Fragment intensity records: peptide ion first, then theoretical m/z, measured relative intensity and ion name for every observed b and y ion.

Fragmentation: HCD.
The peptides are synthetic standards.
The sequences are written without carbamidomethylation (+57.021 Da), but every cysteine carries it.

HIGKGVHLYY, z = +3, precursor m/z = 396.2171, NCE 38
x 182.08, rel_int 82, annotation y1
x 247.15, rel_int 2, annotation b5^2+
x 251.15, rel_int 100, annotation b2
x 296.68, rel_int 2, annotation b6^2+
x 308.17, rel_int 6, annotation b3
x 345.14, rel_int 9, annotation y2
x 365.21, rel_int 50, annotation b7^2+
x 421.75, rel_int 12, annotation b8^2+
x 436.27, rel_int 6, annotation b4
x 493.29, rel_int 7, annotation b5
x 592.36, rel_int 74, annotation b6
x 729.42, rel_int 6, annotation b7

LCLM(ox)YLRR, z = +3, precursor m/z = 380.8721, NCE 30
x 175.12, rel_int 38, annotation y1
x 274.12, rel_int 25, annotation b2
x 304.19, rel_int 11, annotation y4^2+
x 331.22, rel_int 1, annotation y2
x 377.71, rel_int 14, annotation y5^2+
x 434.25, rel_int 66, annotation y6^2+
x 444.30, rel_int 4, annotation y3
x 514.26, rel_int 100, annotation y7^2+
x 607.37, rel_int 9, annotation y4
x 754.40, rel_int 1, annotation y5

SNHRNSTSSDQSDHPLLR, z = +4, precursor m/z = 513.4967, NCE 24
x 175.12, rel_int 10, annotation y1
x 202.08, rel_int 12, annotation b2
x 248.12, rel_int 9, annotation b4^2+
x 249.67, rel_int 22, annotation y4^2+
x 305.15, rel_int 12, annotation b5^2+
x 318.20, rel_int 26, annotation y5^2+
x 348.66, rel_int 12, annotation b6^2+
x 399.19, rel_int 21, annotation b7^2+
x 442.70, rel_int 18, annotation b8^2+
x 483.26, rel_int 32, annotation y8^2+
x 495.24, rel_int 18, annotation b4
x 498.34, rel_int 70, annotation y4
x 518.55, rel_int 72, annotation b14^3+
x 543.73, rel_int 27, annotation b10^2+
x 571.62, rel_int 24, annotation y15^3+
x 584.29, rel_int 33, annotation y10^2+
x 617.30, rel_int 100, annotation y16^3+
x 626.29, rel_int 8, annotation b17^3+
x 627.81, rel_int 77, annotation y11^2+
x 651.28, rel_int 7, annotation b12^2+
x 655.32, rel_int 8, annotation y17^3+
x 678.33, rel_int 14, annotation y12^2+
x 708.79, rel_int 41, annotation b13^2+
x 721.85, rel_int 6, annotation y13^2+
x 777.32, rel_int 11, annotation b14^2+

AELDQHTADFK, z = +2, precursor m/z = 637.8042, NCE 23
x 147.11, rel_int 10, annotation y1
x 201.09, rel_int 25, annotation b2
x 294.18, rel_int 100, annotation y2
x 314.17, rel_int 7, annotation b3
x 409.21, rel_int 6, annotation y3
x 423.71, rel_int 3, annotation y7^2+
x 429.20, rel_int 10, annotation b4
x 480.25, rel_int 7, annotation y4
x 481.22, rel_int 9, annotation y8^2+
x 491.22, rel_int 1, annotation b9^2+
x 537.76, rel_int 65, annotation y9^2+
x 557.26, rel_int 4, annotation b5
x 581.29, rel_int 13, annotation y5
x 602.29, rel_int 11, annotation y10^2+
x 694.32, rel_int 11, annotation b6
x 718.35, rel_int 15, annotation y6
x 795.36, rel_int 6, annotation b7
x 846.41, rel_int 15, annotation y7
x 866.40, rel_int 5, annotation b8
x 961.44, rel_int 21, annotation y8
x 981.43, rel_int 96, annotation b9
x 1074.52, rel_int 14, annotation y9
x 1128.50, rel_int 10, annotation b10

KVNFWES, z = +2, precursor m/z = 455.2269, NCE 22
x 106.05, rel_int 90, annotation y1
x 228.17, rel_int 6, annotation b2
x 235.09, rel_int 15, annotation y2
x 245.14, rel_int 1, annotation b4^2+
x 338.18, rel_int 31, annotation b5^2+
x 342.21, rel_int 13, annotation b3
x 402.71, rel_int 6, annotation b6^2+
x 421.17, rel_int 9, annotation y3
x 489.28, rel_int 35, annotation b4
x 568.24, rel_int 3, annotation y4
x 675.36, rel_int 100, annotation b5
x 682.28, rel_int 1, annotation y5
x 804.40, rel_int 98, annotation b6

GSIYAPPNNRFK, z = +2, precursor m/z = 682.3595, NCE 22
x 147.11, rel_int 2, annotation y1
x 258.14, rel_int 11, annotation b3
x 294.18, rel_int 2, annotation y2
x 421.21, rel_int 12, annotation b4
x 436.74, rel_int 40, annotation y7^2+
x 450.28, rel_int 1, annotation y3
x 472.26, rel_int 15, annotation y8^2+
x 492.25, rel_int 21, annotation b5
x 553.79, rel_int 20, annotation y9^2+
x 564.33, rel_int 1, annotation y4
x 589.30, rel_int 2, annotation b6
x 609.31, rel_int 2, annotation b11^2+
x 610.33, rel_int 7, annotation y10^2+
x 653.85, rel_int 1, annotation y11^2+
x 678.37, rel_int 1, annotation y5
x 775.42, rel_int 7, annotation y6
x 872.47, rel_int 100, annotation y7
x 914.44, rel_int 1, annotation b9
x 943.51, rel_int 17, annotation y8
x 1070.54, rel_int 1, annotation b10
x 1106.57, rel_int 7, annotation y9
x 1217.61, rel_int 1, annotation b11

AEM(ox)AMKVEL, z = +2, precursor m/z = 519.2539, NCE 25
x 132.10, rel_int 73, annotation y1
x 201.09, rel_int 62, annotation b2
x 261.14, rel_int 17, annotation y2
x 348.12, rel_int 46, annotation b3
x 360.21, rel_int 8, annotation y3
x 389.19, rel_int 6, annotation b7^2+
x 419.16, rel_int 25, annotation b4
x 419.21, rel_int 100, annotation y7^2+
x 453.71, rel_int 44, annotation b8^2+
x 483.74, rel_int 24, annotation y8^2+
x 488.31, rel_int 35, annotation y4
x 550.20, rel_int 24, annotation b5
x 619.35, rel_int 43, annotation y5
x 678.29, rel_int 11, annotation b6
x 690.39, rel_int 91, annotation y6
x 777.36, rel_int 62, annotation b7
x 837.42, rel_int 100, annotation y7
x 906.41, rel_int 79, annotation b8

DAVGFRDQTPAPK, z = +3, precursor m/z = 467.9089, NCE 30
x 147.11, rel_int 6, annotation y1
x 187.07, rel_int 28, annotation b2
x 206.63, rel_int 1, annotation y4^2+
x 244.17, rel_int 53, annotation y2
x 286.14, rel_int 3, annotation b3
x 315.20, rel_int 2, annotation y3
x 343.16, rel_int 1, annotation b4
x 412.26, rel_int 10, annotation y4
x 456.75, rel_int 1, annotation y8^2+
x 513.30, rel_int 1, annotation y5
x 530.28, rel_int 6, annotation y9^2+
x 558.79, rel_int 100, annotation y10^2+
x 608.33, rel_int 60, annotation y11^2+
x 641.36, rel_int 3, annotation y6
x 643.85, rel_int 2, annotation y12^2+
x 756.39, rel_int 1, annotation y7